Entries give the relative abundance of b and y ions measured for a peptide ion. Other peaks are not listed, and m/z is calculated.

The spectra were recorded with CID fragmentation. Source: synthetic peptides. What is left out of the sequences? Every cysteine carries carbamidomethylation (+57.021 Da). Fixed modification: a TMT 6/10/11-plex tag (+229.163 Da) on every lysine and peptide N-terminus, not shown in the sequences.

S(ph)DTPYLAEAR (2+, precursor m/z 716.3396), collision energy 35
246.156 | 230 (y2)
375.199 | 60 (y3)
397.169 | 70 (b1)
446.236 | 110 (y4)
460.745 | 20 (y8 2+)
512.195 | 509 (b2)
559.320 | 110 (y5)
613.243 | 160 (b3)
819.436 | 430 (y7)
873.359 | 100 (b5)
920.484 | 999 (y8)
986.443 | 110 (b6)
1035.510 | 170 (y9)
1057.480 | 90 (b7)
1186.523 | 230 (b8)
1257.560 | 100 (b9)

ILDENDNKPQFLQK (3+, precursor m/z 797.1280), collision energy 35
343.254 | 80 (b1)
376.276 | 110 (y1)
456.338 | 40 (b2)
495.303 | 10 (y6 2+)
504.334 | 70 (y2)
571.365 | 250 (b3)
617.418 | 90 (y3)
673.932 | 80 (y7 2+)
700.408 | 50 (b4)
700.893 | 300 (b8 2+)
730.953 | 999 (y8 2+)
749.419 | 20 (b9 2+)
764.487 | 929 (y4)
788.467 | 140 (y9 2+)
813.449 | 60 (b10 2+)
814.451 | 40 (b5)
845.488 | 90 (y10 2+)
886.983 | 60 (b11 2+)
892.545 | 40 (y5)
910.009 | 280 (y11 2+)
929.478 | 450 (b6)
943.525 | 70 (b12 2+)
967.523 | 70 (y12 2+)
989.598 | 320 (y6)
1007.554 | 90 (b13 2+)
1024.065 | 230 (y13 2+)
1043.521 | 40 (b7)
1400.779 | 30 (b8)

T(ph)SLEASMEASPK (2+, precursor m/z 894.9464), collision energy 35
376.276 | 629 (y1)
411.184 | 150 (b1)
446.244 | 60 (y6 2+)
473.328 | 999 (y2)
489.760 | 160 (y7 2+)
498.216 | 30 (b2)
525.279 | 80 (y8 2+)
560.361 | 290 (y3)
589.800 | 60 (y9 2+)
611.300 | 220 (b3)
631.398 | 579 (y4)
646.342 | 80 (y10 2+)
689.858 | 140 (y11 2+)
740.343 | 410 (b4)
760.440 | 480 (y5)
811.380 | 300 (b5)
898.412 | 20 (b6)
978.513 | 260 (y7)
1029.453 | 30 (b7)
1049.550 | 509 (y8)
1158.495 | 240 (b8)
1178.592 | 340 (y9)
1229.532 | 210 (b9)
1291.677 | 110 (y10)
1316.564 | 140 (b10)
1378.708 | 420 (y11)
1413.617 | 150 (b11)

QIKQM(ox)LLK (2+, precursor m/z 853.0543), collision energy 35
358.229 | 166 (b1)
376.276 | 999 (y1)
471.313 | 166 (b2)
489.360 | 166 (y2)
602.444 | 166 (y3)
665.420 | 333 (b7 2+)
674.444 | 166 (y7 2+)
828.571 | 333 (b3)
956.629 | 166 (b4)
1234.796 | 166 (y6)
1329.833 | 500 (b7)
1347.880 | 166 (y7)

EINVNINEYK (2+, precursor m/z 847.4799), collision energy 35
359.213 | 709 (b1)
376.276 | 390 (y1)
448.258 | 20 (y5 2+)
472.297 | 450 (b2)
539.339 | 759 (y2)
586.340 | 949 (b3)
611.835 | 10 (y8 2+)
668.382 | 380 (y3)
685.408 | 799 (b4)
782.425 | 999 (y4)
799.451 | 789 (b5)
895.509 | 490 (y5)
912.535 | 659 (b6)
1009.552 | 949 (y6)
1026.578 | 290 (b7)
1108.620 | 330 (y7)
1155.621 | 739 (b8)
1222.663 | 749 (y8)
1318.684 | 330 (b9)
1335.747 | 490 (y9)

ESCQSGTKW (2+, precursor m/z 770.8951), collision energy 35
359.213 | 180 (b1)
360.716 | 40 (y4 2+)
446.245 | 80 (b2)
548.276 | 20 (y7 2+)
562.355 | 150 (y2)
606.275 | 90 (b3)
663.403 | 100 (y3)
668.850 | 999 (b8 2+)
720.424 | 200 (y4)
734.334 | 170 (b4)
807.456 | 190 (y5)
821.366 | 110 (b5)
878.388 | 40 (b6)
935.515 | 80 (y6)
979.435 | 100 (b7)
1095.545 | 90 (y7)
1182.578 | 270 (y8)

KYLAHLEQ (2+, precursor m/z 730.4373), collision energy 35
467.810 | 60 (b4 2+)
526.262 | 40 (y4)
536.339 | 410 (b5 2+)
587.428 | 40 (b1)
592.881 | 350 (b6 2+)
597.299 | 40 (y5)
657.403 | 999 (b7 2+)
710.383 | 10 (y6)
750.491 | 20 (b2)
863.576 | 70 (b3)
873.446 | 20 (y7)
934.613 | 130 (b4)
1071.672 | 40 (b5)
1184.756 | 10 (b6)

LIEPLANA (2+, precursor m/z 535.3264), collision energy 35
204.098 | 298 (y2)
275.135 | 104 (y3)
456.338 | 104 (b2)
485.272 | 313 (y5)
585.381 | 656 (b3)
614.314 | 45 (y6)
682.434 | 30 (b4)
795.518 | 626 (b5)
866.555 | 999 (b6)

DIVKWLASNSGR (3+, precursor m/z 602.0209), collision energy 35
175.119 | 24 (y1)
232.140 | 24 (y2)
319.172 | 49 (y3)
345.197 | 317 (b1)
433.215 | 37 (y4)
458.281 | 999 (b2)
520.247 | 171 (y5)
550.847 | 950 (b5 2+)
557.350 | 158 (b3)
591.284 | 378 (y6)
607.389 | 378 (b6 2+)
624.357 | 231 (y9 2+)
642.908 | 646 (b7 2+)
673.891 | 329 (y10 2+)
686.424 | 256 (b8 2+)
704.369 | 207 (y7)
730.433 | 914 (y11 2+)
743.445 | 366 (b9 2+)
786.961 | 195 (b10 2+)
815.472 | 341 (b11 2+)
890.448 | 183 (y8)
914.608 | 24 (b4)
1213.771 | 12 (b6)

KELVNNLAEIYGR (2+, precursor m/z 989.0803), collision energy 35
395.204 | 60 (y3)
468.251 | 10 (y8 2+)
508.288 | 260 (y4)
525.272 | 20 (y9 2+)
578.858 | 190 (b6 2+)
587.428 | 390 (b1)
635.400 | 140 (b7 2+)
637.330 | 120 (y5)
670.919 | 300 (b8 2+)
708.367 | 130 (y6)
716.471 | 400 (b2)
735.440 | 999 (b9 2+)
791.982 | 400 (b10 2+)
821.452 | 100 (y7)
829.555 | 200 (b3)
873.514 | 160 (b11 2+)
902.024 | 300 (b12 2+)
928.623 | 330 (b4)
935.495 | 180 (y8)
1042.666 | 130 (b5)
1049.537 | 310 (y9)
1148.606 | 180 (y10)
1156.709 | 140 (b6)
1261.690 | 380 (y11)
1269.793 | 170 (b7)
1340.830 | 120 (b8)
1390.733 | 430 (y12)
1469.873 | 350 (b9)
1582.957 | 100 (b10)
1746.020 | 70 (b11)
1803.042 | 130 (b12)

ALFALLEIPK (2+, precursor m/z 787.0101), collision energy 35
376.276 | 529 (y1)
414.291 | 118 (b2)
473.328 | 999 (y2)
561.360 | 294 (b3)
586.413 | 352 (y3)
632.397 | 411 (b4)
636.910 | 118 (y9 2+)
715.455 | 705 (y4)
745.481 | 470 (b5)
828.539 | 176 (y5)
858.565 | 529 (b6)
941.623 | 176 (y6)
987.608 | 470 (b7)
1100.692 | 470 (b8)
1159.729 | 59 (y8)
1197.745 | 118 (b9)

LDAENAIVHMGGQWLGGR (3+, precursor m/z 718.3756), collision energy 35
289.162 | 60 (y3)
343.254 | 40 (b1)
402.246 | 30 (y4)
458.281 | 110 (b2)
481.237 | 10 (y9 2+)
529.318 | 80 (b3)
549.767 | 549 (y10 2+)
588.325 | 120 (y5)
596.830 | 809 (b9 2+)
599.301 | 180 (y11 2+)
655.843 | 80 (y12 2+)
658.361 | 140 (b4)
662.350 | 509 (b10 2+)
690.861 | 410 (b11 2+)
691.362 | 170 (y13 2+)
748.383 | 120 (y14 2+)
772.404 | 160 (b5)
773.405 | 170 (y7)
783.401 | 110 (b13 2+)
812.904 | 20 (y15 2+)
830.427 | 999 (y8)
843.441 | 450 (b6)
848.423 | 110 (y16 2+)
876.440 | 140 (b14 2+)
905.936 | 60 (y17 2+)
932.982 | 150 (b15 2+)
956.525 | 460 (b7)
961.467 | 779 (y9)
990.004 | 80 (b17 2+)
1055.593 | 699 (b8)
1098.526 | 539 (y10)
1192.652 | 20 (b9)
1197.595 | 190 (y11)

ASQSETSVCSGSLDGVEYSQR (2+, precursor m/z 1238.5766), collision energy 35
388.239 | 20 (b2)
390.210 | 10 (y3)
516.298 | 50 (b3)
553.273 | 140 (y4)
603.330 | 40 (b4)
682.315 | 70 (y5)
729.320 | 10 (y13 2+)
732.373 | 130 (b5)
781.384 | 10 (y6)
833.420 | 70 (b6)
838.405 | 999 (y7)
920.452 | 110 (b7)
937.415 | 10 (y17 2+)
953.432 | 70 (y8)
1019.521 | 120 (b8)
1044.961 | 10 (y19 2+)
1066.516 | 60 (y9)
1088.477 | 20 (y20 2+)
1153.548 | 40 (y10)
1179.551 | 90 (b9)
1210.570 | 70 (y11)
1266.583 | 30 (b10)
1297.602 | 80 (y12)
1323.605 | 30 (b11)
1410.637 | 90 (b12)
1457.633 | 140 (y13)
1523.721 | 30 (b13)
1556.701 | 40 (y14)
1638.748 | 689 (b14)
1643.733 | 40 (y15)
1744.781 | 70 (y16)
1794.838 | 40 (b16)
1873.823 | 20 (y17)
1923.880 | 50 (b17)
1960.855 | 30 (y18)